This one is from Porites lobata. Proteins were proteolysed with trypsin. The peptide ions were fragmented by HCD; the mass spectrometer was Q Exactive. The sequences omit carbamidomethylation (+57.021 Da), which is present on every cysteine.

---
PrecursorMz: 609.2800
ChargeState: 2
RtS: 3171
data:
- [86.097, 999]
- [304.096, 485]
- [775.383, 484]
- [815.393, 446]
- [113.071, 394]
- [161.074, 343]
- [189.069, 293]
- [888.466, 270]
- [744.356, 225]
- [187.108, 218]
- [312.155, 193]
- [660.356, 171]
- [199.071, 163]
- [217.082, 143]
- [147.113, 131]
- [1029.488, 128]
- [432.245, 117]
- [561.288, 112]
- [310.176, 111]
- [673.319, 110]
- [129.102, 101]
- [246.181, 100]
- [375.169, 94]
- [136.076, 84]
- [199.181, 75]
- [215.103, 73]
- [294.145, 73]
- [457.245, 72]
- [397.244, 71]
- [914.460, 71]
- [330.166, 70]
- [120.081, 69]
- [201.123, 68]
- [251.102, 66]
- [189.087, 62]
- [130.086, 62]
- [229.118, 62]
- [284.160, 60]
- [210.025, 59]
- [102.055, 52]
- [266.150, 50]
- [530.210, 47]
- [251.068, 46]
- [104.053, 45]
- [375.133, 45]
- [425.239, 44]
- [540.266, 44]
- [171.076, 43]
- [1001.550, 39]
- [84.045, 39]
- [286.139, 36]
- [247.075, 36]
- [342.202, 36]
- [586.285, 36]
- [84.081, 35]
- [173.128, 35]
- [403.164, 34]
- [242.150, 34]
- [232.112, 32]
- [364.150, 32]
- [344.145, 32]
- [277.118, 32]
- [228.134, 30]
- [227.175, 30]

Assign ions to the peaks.
304.10 [b3], 815.39 [y7], 161.07 [a2], 189.07 [b2], 744.36 [y6], 147.11 [y1], 1029.49 [y9], 310.18 [y2], 673.32 [y5], 129.10 [y1-H2O], 375.17 [a4], 136.08 [imm. Y], 457.25 [y3], 914.46 [y8], 120.08 [imm. F], 130.09 [y1-NH3], 102.06 [imm. E], 104.05 [imm. M], 84.05 [imm. E-H2O], 286.14 [internal-DVA], 586.29 [y4], 84.08 [imm. K-NH3], 403.16 [b4], 242.15 [internal-VAA], 364.15 [internal-SEF]

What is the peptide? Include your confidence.
* GMDVAASEFYK	99%

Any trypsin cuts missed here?
None were missed.